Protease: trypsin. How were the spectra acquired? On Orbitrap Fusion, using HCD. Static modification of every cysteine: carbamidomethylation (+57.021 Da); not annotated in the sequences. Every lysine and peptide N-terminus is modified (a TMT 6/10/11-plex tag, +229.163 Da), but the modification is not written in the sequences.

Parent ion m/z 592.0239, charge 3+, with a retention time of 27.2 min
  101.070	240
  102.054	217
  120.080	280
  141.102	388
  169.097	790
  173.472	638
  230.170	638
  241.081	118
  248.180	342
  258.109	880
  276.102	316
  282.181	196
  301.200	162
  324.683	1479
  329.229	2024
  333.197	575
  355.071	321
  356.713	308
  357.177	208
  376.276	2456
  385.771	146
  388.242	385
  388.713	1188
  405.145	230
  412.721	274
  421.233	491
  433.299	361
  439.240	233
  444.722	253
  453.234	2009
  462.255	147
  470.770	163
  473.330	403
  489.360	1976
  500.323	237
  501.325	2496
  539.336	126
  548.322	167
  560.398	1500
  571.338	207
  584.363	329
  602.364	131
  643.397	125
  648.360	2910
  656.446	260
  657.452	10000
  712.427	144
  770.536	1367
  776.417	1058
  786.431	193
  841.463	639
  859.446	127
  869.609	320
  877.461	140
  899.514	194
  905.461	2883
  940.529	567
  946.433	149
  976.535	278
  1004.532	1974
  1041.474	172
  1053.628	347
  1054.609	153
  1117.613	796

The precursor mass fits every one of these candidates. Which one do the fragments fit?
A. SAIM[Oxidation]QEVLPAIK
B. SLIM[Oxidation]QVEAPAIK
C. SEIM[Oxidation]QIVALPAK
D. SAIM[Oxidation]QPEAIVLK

SAIM[Oxidation]QEVLPAIK, labeled A.

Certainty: high, 99%
Peaks accounted for: immonium Q 101.07; immonium E 102.05; int. PA-28 141.10; int. PA 169.10; whole tag 230.17; int. QE 258.11; int. M[Oxidation]Q 276.10; int. LPA 282.18; y4(2+) 329.23; int. QEV 357.18; y1 376.28; y5(2+) 385.77; b2 388.24; int. M[Oxidation]QE 405.15; a3 473.33; y2 489.36; b3 501.33; y3 560.40; b4-64 584.36; b4 648.36; y4 657.45; y5 770.54; b5 776.42; b6-64 841.46; y6 869.61; b6 905.46; b7-64 940.53; a7 976.54; b7 1004.53; b8 1117.61